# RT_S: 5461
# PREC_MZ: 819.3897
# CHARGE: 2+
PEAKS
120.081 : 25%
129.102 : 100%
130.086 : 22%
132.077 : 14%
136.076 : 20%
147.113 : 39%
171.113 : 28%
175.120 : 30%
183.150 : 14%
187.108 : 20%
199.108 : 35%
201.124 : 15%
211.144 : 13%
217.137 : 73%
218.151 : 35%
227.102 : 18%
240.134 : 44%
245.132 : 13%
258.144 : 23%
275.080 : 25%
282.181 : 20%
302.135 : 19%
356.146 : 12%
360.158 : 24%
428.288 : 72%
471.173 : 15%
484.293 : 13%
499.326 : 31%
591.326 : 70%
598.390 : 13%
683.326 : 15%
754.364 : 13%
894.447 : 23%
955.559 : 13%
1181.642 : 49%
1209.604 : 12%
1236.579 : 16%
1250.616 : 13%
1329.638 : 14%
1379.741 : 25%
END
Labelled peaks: 147.113 [y1 +K], 484.293 [y4 +HLS], 245.132 [b2 +MI], 360.158 [b3 +D], 129.102 [y1-H2O], 130.086 [y1-NH3], 1329.638 [y12-CH4SO], 217.137 [a2], 120.081 [immonium F]
First choice: MIDASNFM(+15.99)VEHLSK
Confidence in the match: 90%
Elemental formula: C70H112N18O23S2 | Theoretical neutral mass: 1636.7589 Da
Probably co-isolated: KEPTPEEDLVAPLAK (2+), giving 218.151 [y2], 258.144 [b2], 428.288 [y4], 499.326 [y5], 598.390 [y6], 1181.642 [y11], 1209.604 [b11], 1379.741 [y13]

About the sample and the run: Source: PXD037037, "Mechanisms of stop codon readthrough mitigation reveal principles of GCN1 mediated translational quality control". Organisms in this study: Caenorhabditis elegans and Homo sapiens. Proteins were subjected to digestion with trypsin. MS/MS on Q Exactive HF, fragmentation by HCD.